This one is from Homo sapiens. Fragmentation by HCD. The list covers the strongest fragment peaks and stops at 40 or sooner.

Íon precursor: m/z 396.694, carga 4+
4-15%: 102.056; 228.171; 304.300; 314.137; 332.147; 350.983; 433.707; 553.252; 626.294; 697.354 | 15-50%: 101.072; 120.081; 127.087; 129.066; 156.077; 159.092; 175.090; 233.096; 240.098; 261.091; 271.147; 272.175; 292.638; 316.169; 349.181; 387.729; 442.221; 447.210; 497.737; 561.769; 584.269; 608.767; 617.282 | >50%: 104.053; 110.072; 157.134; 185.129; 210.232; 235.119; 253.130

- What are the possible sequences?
  1) LAMEQQWLHGHPH, 0.99

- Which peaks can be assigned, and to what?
  253.130 y2
110.072 imm. H
104.053 imm. M
235.119 y2-18
157.134 a2
185.129 b2
156.077 y1
292.638 y5(2+)
447.210 y4
584.269 y5
442.221 y7(2+)
497.737 y8-17(2+)
159.092 imm. W
101.072 imm. Q
349.181 y6(2+)
261.091 internal-ME
561.769 y9-17(2+)
316.169 b3
233.096 internal-ME-28
697.354 y6
626.294 y10-17(2+)
102.056 imm. E
332.147 internal-HGH

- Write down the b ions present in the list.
  b2 and b3.

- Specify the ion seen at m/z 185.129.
  m/z 185.129 is assigned as b2, that is, the first 2 residues (LA), charge 1+.

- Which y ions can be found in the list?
  y1, y2, y4, y5, y6 and y7.

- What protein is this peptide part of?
  Arginine-glutamic acid dipeptide repeats protein (RERE, Q9P2R6), residues 1530 to 1542.